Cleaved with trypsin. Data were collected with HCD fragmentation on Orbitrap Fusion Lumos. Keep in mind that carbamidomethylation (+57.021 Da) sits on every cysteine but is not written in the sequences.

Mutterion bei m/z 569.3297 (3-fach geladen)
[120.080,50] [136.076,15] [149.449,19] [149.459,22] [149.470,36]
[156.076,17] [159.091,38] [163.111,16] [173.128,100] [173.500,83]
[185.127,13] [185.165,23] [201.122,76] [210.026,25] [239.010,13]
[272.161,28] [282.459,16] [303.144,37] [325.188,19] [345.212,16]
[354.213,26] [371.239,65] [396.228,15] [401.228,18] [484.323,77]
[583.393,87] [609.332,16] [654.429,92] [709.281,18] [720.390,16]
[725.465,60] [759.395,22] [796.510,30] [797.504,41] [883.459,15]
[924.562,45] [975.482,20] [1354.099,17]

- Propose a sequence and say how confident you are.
  SLAWGPGLQAAAVLPVR
Posterior probability: 0.99

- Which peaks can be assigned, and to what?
  159.091: imm. W
173.128: a2+
185.127: internal-LA
201.122: b2+
272.161: b3+
325.188: internal-GPGL
354.213: y3-NH3+
371.239: y3+
484.323: y4+
583.393: y5+
654.429: y6+
725.465: y7+
796.510: y8+
924.562: y9+

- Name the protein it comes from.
  Protein O-glucosyltransferase 3 (Poglut3, G5E897), residues 27 to 43.

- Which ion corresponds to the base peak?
  The ion at m/z 173.128 is a2+, corresponding to the first 2 residues (SL), charge 1+, minus CO.